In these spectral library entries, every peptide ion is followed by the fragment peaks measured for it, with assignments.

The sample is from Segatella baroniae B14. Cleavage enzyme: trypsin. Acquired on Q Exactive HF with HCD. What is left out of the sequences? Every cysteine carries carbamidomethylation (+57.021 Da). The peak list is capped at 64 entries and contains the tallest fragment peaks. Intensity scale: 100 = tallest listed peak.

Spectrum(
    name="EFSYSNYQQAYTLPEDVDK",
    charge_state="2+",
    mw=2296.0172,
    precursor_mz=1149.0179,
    peaks=[
    (223.107,3,"int SY-28"),
    (231.112,2),
    (249.123,4,"a2"),
    (251.102,3,"int SY"),
    (259.107,3,"b2-18"),
    (262.140,5,"y2"),
    (277.118,2,"b2"),
    (328.127,3),
    (342.129,8,"int PED"),
    (346.139,8,"b3-18"),
    (361.207,5,"y3"),
    (364.150,3,"b3"),
    (365.146,3,"int YSN"),
    (413.203,4),
    (441.198,6,"int PEDV"),
    (444.172,2),
    (463.196,2),
    (476.236,8,"y4"),
    (481.206,2),
    (491.187,3),
    (509.202,4,"b4-18"),
    (556.224,13,"int PEDVD"),
    (557.243,4),
    (574.240,2),
    (596.235,3,"b5-18"),
    (605.280,3,"y5"),
    (615.245,3),
    (670.323,2),
    (675.250,2),
    (684.320,7,"y6-18"),
    (692.282,3),
    (693.250,3),
    (701.344,4),
    (702.330,100,"y6"),
    (710.272,2,"b6-18"),
    (711.258,2,"b6-17"),
    (726.269,2),
    (813.864,2),
    (815.414,17,"y7"),
    (855.343,3),
    (856.319,2),
    (873.342,8,"b7-18"),
    (874.332,4,"b7-17"),
    (891.347,3,"b7"),
    (916.461,18,"y8"),
    (1001.400,2,"b8-18"),
    (1002.387,2,"b8-17"),
    (1079.525,19,"y9"),
    (1130.484,2),
    (1131.520,3),
    (1200.491,3,"b10-18"),
    (1218.498,2,"b10"),
    (1260.605,3,"y11-18"),
    (1261.597,8,"y11-17"),
    (1278.619,10,"y11"),
    (1388.671,2,"y12-18"),
    (1389.653,8,"y12-17"),
    (1406.678,8,"y12"),
    (1502.832,6),
    (1569.744,8,"y13"),
    (1570.729,4),
    (1626.724,12),
    (1683.785,6,"y14"),
    (1770.820,8,"y15")
]
)
Chance of being right: 99%

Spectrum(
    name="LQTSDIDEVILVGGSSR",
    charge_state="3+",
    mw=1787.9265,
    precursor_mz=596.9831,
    peaks=[
    (129.102,4),
    (131.118,3),
    (136.076,14),
    (158.092,3,"y1-17"),
    (172.115,6),
    (175.119,10,"y1"),
    (185.165,8,"int VI-28"),
    (199.180,5,"int IL-28"),
    (201.123,4,"int DI-28"),
    (213.159,3,"int VI"),
    (217.137,18),
    (219.132,6),
    (227.175,4,"int IL"),
    (229.117,3,"int DI"),
    (242.149,9,"b2"),
    (245.076,7,"int DE"),
    (245.126,5,"y2-17"),
    (249.159,12),
    (277.154,4),
    (343.197,3,"b3"),
    (344.145,5,"int DID"),
    (406.204,18,"y4"),
    (414.271,10),
    (442.276,11),
    (446.198,6,"y5-17"),
    (457.229,3,"int IDEV"),
    (463.225,100,"y5"),
    (501.242,4),
    (527.247,3,"b5-18"),
    (532.223,3),
    (545.260,8,"b5"),
    (550.273,4),
    (551.277,4),
    (556.355,4),
    (562.294,73,"y6"),
    (640.333,3,"b6-18"),
    (643.250,3),
    (658.346,6,"b6"),
    (661.271,3),
    (663.358,3),
    (664.359,6),
    (675.378,53,"y7"),
    (702.431,4),
    (703.432,6),
    (755.357,3,"b7-18"),
    (760.333,5),
    (773.367,7,"b7"),
    (785.457,4),
    (788.462,26,"y8"),
    (817.458,4),
    (818.465,6),
    (819.464,7),
    (873.420,4),
    (884.398,8,"b8-18"),
    (887.538,3,"y9"),
    (902.409,19,"b8"),
    (915.496,4),
    (916.500,12),
    (946.500,7),
    (947.499,13),
    (948.504,25),
    (983.466,10,"b9-18"),
    (1001.475,16,"b9"),
    (1114.559,4,"b10")
]
)
Chance of being right: 99%

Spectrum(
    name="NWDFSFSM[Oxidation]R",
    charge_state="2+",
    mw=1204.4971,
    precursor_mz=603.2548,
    peaks=[
    (84.045,11),
    (86.097,62),
    (87.056,8,"a1"),
    (88.040,16,"imm D"),
    (101.071,18),
    (120.081,31,"imm F"),
    (129.102,7),
    (130.065,36),
    (132.081,7),
    (136.076,31),
    (142.061,16),
    (147.113,6),
    (159.091,43,"imm W"),
    (169.076,11),
    (170.060,6),
    (175.119,14,"y1"),
    (181.097,6),
    (187.071,7),
    (187.088,5),
    (187.144,9),
    (221.128,8),
    (228.134,6),
    (229.100,11),
    (235.107,6),
    (239.081,9),
    (251.102,8),
    (256.108,24),
    (273.134,86,"a2"),
    (274.142,8),
    (283.118,7,"b2-18"),
    (284.102,28,"b2-17"),
    (285.082,6),
    (294.181,8),
    (301.129,30,"b2"),
    (302.109,7),
    (315.129,24),
    (345.188,7,"y3-64"),
    (386.203,6),
    (392.162,11,"y3-17"),
    (399.128,6,"b3-17"),
    (402.245,8),
    (409.185,12,"y3"),
    (414.198,23),
    (416.155,14,"b3"),
    (475.200,21),
    (492.256,14,"y4-64"),
    (503.294,10),
    (527.282,9),
    (539.833,12),
    (556.254,14,"y4"),
    (573.339,8),
    (579.288,33,"y5-64"),
    (643.286,29,"y5"),
    (666.359,6),
    (672.404,8),
    (726.356,54,"y6-64"),
    (785.490,14),
    (790.354,30,"y6"),
    (841.383,100,"y7-64"),
    (898.576,7),
    (905.381,45,"y7"),
    (927.471,6),
    (1037.447,12),
    (1101.443,9)
]
)
Chance of being right: 99%

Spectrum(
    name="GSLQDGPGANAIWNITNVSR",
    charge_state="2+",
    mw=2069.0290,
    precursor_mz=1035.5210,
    peaks=[
    (175.119,9,"y1"),
    (201.123,8,"int SL"),
    (215.501,9),
    (226.118,7,"int PGA"),
    (240.134,14,"b3-18"),
    (242.150,8,"int LQ"),
    (262.150,16,"y2"),
    (275.171,7),
    (298.139,7),
    (344.146,17),
    (361.219,8,"y3"),
    (411.202,9),
    (438.161,9),
    (475.260,16,"y4"),
    (558.292,8,"y5-18"),
    (576.308,44,"y5"),
    (616.257,14),
    (629.326,10),
    (634.272,7),
    (689.394,19,"y6"),
    (694.287,9),
    (705.305,11),
    (742.367,7),
    (756.897,15,"y14^2+"),
    (757.411,13),
    (780.398,14),
    (785.409,7,"y15^2+"),
    (803.435,47,"y7"),
    (867.415,7),
    (895.432,7),
    (896.431,7),
    (898.441,13,"y17-17^2+"),
    (907.451,8),
    (920.514,14),
    (921.476,7),
    (971.508,10,"y8-18"),
    (972.483,8,"y8-17"),
    (989.514,100,"y8"),
    (1004.492,10),
    (1017.519,9),
    (1018.509,11),
    (1027.011,7,"precursor-17^2+"),
    (1102.598,35,"y9"),
    (1123.536,8),
    (1142.543,13),
    (1143.539,13),
    (1173.643,34,"y10"),
    (1175.614,7),
    (1206.591,8),
    (1253.602,7),
    (1270.648,8,"y11-17"),
    (1287.678,54,"y11"),
    (1312.714,19),
    (1313.717,34),
    (1321.642,9),
    (1358.712,17,"y12"),
    (1415.730,7,"y13"),
    (1495.748,9,"y14-17"),
    (1496.735,9),
    (1512.795,63,"y14"),
    (1569.819,22,"y15"),
    (1570.800,20),
    (1667.818,7,"y16-17"),
    (1684.838,42,"y16")
]
)
Chance of being right: 99%

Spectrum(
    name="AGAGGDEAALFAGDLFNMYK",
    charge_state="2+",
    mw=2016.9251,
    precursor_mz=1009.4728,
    peaks=[
    (147.112,12,"y1"),
    (215.581,5),
    (215.602,7),
    (226.153,6),
    (227.102,6),
    (244.165,34),
    (258.144,7),
    (284.159,10),
    (301.114,5,"int AGGD"),
    (301.219,5),
    (310.174,5,"y2"),
    (390.173,5),
    (391.232,11),
    (406.194,12),
    (411.160,5,"b6-18"),
    (412.143,7),
    (431.160,18),
    (473.236,6),
    (488.248,9),
    (501.194,5),
    (505.274,9),
    (555.257,10,"y4"),
    (558.213,7,"b7"),
    (611.237,6,"b8-18"),
    (616.274,10),
    (629.242,6,"b8"),
    (634.287,100),
    (640.289,5),
    (676.370,5),
    (682.273,6,"b9-18"),
    (700.286,5,"b9"),
    (702.323,9,"y5"),
    (733.369,11),
    (781.355,15),
    (790.408,5),
    (795.368,6,"b10-18"),
    (813.365,7,"b10"),
    (815.400,9,"y6"),
    (861.394,6),
    (894.428,9),
    (896.387,5),
    (930.429,6,"y7"),
    (946.475,9),
    (961.444,5),
    (987.458,19,"y8"),
    (991.456,9),
    (1058.495,26,"y9"),
    (1205.562,32,"y10"),
    (1206.590,12),
    (1297.556,6),
    (1318.660,19,"y11"),
    (1319.636,10),
    (1389.687,19,"y12"),
    (1443.632,5),
    (1460.711,9,"y13"),
    (1589.739,5,"y14"),
    (1601.703,5),
    (1602.707,11),
    (1625.727,5),
    (1626.714,6),
    (1744.802,5,"y16-17"),
    (1745.820,14),
    (1772.807,5),
    (1773.782,8)
]
)
Chance of being right: 99%